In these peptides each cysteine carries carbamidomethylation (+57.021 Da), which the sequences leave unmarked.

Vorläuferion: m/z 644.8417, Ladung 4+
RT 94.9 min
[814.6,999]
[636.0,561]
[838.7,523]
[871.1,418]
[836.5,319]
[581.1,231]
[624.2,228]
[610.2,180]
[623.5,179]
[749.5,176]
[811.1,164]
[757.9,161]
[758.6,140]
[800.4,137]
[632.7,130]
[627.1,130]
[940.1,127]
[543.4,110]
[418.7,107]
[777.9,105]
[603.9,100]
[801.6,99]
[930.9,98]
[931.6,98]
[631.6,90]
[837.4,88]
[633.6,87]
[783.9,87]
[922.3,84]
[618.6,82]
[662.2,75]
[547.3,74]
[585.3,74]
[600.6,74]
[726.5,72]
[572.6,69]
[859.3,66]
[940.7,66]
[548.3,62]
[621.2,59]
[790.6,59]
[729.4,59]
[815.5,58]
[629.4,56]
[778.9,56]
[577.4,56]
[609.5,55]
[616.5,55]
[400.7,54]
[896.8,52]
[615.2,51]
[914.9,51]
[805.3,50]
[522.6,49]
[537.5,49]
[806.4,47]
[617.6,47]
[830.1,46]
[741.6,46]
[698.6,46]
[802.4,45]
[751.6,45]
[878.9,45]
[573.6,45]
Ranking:
1) NKLQTLSDDEKLELLSSDGMLVK (0.99)
Mods: none
Mass error: -1.5 ppm
Matched intensity: 45%
Bonds covered: 11 of 22
From protein: Uncharacterized protein (NWMN_0775, A0A0H3KF92)
Location: 71-93
Observed mass: 2575.338 Da
Peak assignments: y8++ at 418.7, y5 at 547.3, b5 at 585.3, b16+++ at 610.2, y6 at 662.2, y7 at 749.5, b13++ at 757.9, b21+++ at 777.9, b22+++ at 811.1, b14++ at 814.6, y8 at 836.5, y8 isotope at 837.4, y15++ at 838.7, b15++ at 871.1, y17++ at 940.1

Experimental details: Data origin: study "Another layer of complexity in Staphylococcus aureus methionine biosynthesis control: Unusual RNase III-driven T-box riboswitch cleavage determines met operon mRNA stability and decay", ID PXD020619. The sample under study is from Staphylococcus aureus subsp. aureus str. Newman. Recorded for this sample: strain: Newman; material: cells; medium: chemically defined medium without methionine; treatment: methionine addition after methionine deprivation; dose: 10 mM methionine; time: 60 min after methionine addition; method: Orbitrap Elite, label-free. The proteins had been digested by trypsin. Precursors were fragmented using CID. Expect fragment mass errors of up to 0.5 m/z.